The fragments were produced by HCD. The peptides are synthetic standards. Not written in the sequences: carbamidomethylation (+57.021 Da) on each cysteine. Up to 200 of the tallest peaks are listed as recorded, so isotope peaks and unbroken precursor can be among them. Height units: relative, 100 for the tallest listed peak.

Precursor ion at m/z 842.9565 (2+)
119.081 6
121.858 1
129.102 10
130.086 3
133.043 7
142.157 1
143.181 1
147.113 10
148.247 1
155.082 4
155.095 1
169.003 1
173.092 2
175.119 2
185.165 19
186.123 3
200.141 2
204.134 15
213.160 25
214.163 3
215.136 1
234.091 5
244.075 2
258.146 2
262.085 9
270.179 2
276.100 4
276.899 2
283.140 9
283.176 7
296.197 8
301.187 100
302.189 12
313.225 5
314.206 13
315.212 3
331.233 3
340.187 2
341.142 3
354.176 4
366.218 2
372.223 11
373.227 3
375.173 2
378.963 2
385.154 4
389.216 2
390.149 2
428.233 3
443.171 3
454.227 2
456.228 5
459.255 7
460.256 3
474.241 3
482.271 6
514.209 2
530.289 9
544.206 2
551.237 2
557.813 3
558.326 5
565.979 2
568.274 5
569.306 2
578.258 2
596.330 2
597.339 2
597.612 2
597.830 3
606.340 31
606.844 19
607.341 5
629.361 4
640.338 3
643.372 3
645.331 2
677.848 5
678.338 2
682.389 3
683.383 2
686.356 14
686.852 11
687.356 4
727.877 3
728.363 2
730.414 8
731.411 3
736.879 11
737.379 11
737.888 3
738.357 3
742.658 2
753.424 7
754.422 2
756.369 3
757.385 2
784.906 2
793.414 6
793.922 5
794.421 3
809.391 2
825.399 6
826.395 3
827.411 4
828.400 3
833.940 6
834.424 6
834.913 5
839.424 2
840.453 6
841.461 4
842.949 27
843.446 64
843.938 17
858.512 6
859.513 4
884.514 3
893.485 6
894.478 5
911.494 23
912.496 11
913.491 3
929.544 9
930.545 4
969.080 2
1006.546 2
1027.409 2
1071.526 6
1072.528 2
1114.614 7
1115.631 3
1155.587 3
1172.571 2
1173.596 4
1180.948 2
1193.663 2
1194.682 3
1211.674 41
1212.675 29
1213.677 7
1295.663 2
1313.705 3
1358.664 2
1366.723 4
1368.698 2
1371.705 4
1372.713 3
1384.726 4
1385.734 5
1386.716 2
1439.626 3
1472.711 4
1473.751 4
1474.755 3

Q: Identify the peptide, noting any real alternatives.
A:
* VLTCPGQAKSIASAPGK: 0.99

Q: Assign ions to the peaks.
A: y1 +K 147.113 | y2 +G 204.134 | y3 +P 301.187 | y4 +A 372.223 | y5 +S 459.255 | y6 +A 530.289 | y7 +I 643.372 | y8 +S 730.414 | y9 +K 858.512 | y10 +A 929.544 | y12 +GQ 1114.614 | y12²⁺ 557.813 | y13 +P 1211.674 | y13²⁺ 606.340 | y14 +C 1371.705 | y14²⁺ 686.356 | y15²⁺ +T 736.879 | y16²⁺ +L 793.414 | b2 +VL 213.160 | b3 +T 314.206 | b4 +C 474.241 | b7 +PGQ 756.369 | b8 +A 827.411 | b13 1313.705 | b14 +A 1384.726 | y1-H2O 129.102 | y1-NH3 130.086 | y2-H2O 186.123 | y3-H2O 283.176 | y13-H2O 1193.663 | y13-H2O²⁺ 597.339 | y13-NH3²⁺ 597.830 | y14-NH3²⁺ 677.848 | y15-H2O²⁺ 727.877 | y15-NH3²⁺ 728.363 | y16-NH3²⁺ 784.906 | b3-H2O 296.197 | b4-H2O 456.228 | b7-H2O 738.357 | b8-H2O 809.391 | b11-H2O²⁺ 569.306 | b13-H2O 1295.663 | b14-H2O 1366.723 | a2 185.165 | prec-H2O²⁺ 833.940 | PG internal 155.082 | AK internal 200.141 | TC-CO internal 234.091 | TC-H2O internal 244.075 | TC internal 262.085 | PGQ internal 283.140 | PGQA internal 354.176 | CPGQ internal 443.171 | PGQAK internal 482.271 | imm(C(cam)) 133.043 | b2 isotope 214.163 | y3 isotope 302.189 | b3 isotope 315.212 | y4 isotope 373.227 | y5 isotope 460.256 | y13²⁺ isotope 606.844 | y13²⁺ 2nd isotope 607.341 | y14²⁺ isotope 686.852 | y14²⁺ 2nd isotope 687.356 | y8 isotope 731.411 | y15²⁺ isotope 737.379 | y16²⁺ isotope 793.922 | y16²⁺ 2nd isotope 794.421 | y9 isotope 859.513 | y10 isotope 930.545 | y13 isotope 1212.675 | y13 2nd isotope 1213.677 | y14 isotope 1372.713 | b14 isotope 1385.734

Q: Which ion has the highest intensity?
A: You are looking at y3 at m/z 301.187, which corresponds to the last 3 residues (PGK), charge 1+.

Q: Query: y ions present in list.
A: y1, y2, y3, y4, y5, y6, y7, y8, y9, y10, y12, y13, y14, y15 and y16.